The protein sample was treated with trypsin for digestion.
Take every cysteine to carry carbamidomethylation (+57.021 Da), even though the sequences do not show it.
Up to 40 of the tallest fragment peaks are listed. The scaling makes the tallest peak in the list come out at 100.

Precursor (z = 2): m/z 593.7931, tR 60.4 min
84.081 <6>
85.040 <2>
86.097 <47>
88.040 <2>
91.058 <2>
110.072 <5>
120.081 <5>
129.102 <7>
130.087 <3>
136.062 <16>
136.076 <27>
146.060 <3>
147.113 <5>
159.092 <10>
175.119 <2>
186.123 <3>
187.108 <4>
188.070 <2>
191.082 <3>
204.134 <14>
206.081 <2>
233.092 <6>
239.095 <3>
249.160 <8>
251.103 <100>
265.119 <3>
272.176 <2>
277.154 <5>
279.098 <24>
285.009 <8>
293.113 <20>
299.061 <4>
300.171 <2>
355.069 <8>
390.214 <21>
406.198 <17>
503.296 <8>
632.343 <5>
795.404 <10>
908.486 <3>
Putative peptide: DYIYELWGK
Match confidence: 0.99
Could also be: none
Elemental formula: C58H79N11O16 | Matched intensity: 83% | Bond coverage: 7 of 8
Peak annotations: 251.103 is a2 | 86.097 is immonium L/I | 136.076 is immonium Y | 279.098 is b2 | 390.214 is y3 | 293.113 is int. YE | 406.198 is int. IYE | 204.134 is y2 | 795.404 is y6 | 159.092 is immonium W | 249.160 is int. YI-28 | 503.296 is y4 | 129.102 is y1-18 | 84.081 is immonium K-17 | 277.154 is int. YI | 147.113 is y1 | 632.343 is y5 | 187.108 is y2-17 | 265.119 is int. YE-28 | 130.087 is y1-17 | 908.486 is y7 | 186.123 is y2-18 | 272.176 is int. LW-28 | 300.171 is int. LW | 88.040 is a1